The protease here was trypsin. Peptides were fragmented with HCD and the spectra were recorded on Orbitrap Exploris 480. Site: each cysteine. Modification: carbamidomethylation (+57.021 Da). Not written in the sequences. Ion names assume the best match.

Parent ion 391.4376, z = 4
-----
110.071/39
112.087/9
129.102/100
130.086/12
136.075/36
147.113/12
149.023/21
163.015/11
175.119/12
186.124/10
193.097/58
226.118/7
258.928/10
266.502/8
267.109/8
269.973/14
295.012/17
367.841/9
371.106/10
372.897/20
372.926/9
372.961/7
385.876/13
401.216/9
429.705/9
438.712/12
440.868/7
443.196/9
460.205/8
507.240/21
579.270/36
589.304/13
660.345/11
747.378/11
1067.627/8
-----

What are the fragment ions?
{"147.11": "y1 +K", "589.30": "y6", "660.35": "y7 +A", "747.38": "y8 +S", "438.71": "y9^2 +E", "507.24": "y10^2 +H", "579.27": "y12^2 +GS", "440.87": "y13^3 +Y", "186.12": "b2 +GK", "129.10": "y1-18", "130.09": "y1-17", "429.71": "y9-18^2", "226.12": "b3-17", "443.20": "b9-18^2", "267.11": "int. HE", "110.07": "immonium H", "112.09": "immonium R-17", "136.08": "immonium Y"}

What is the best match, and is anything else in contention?
GKGYGSHESAGGRGDK (99%)

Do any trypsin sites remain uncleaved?
It contains 2, located after K2 and R13.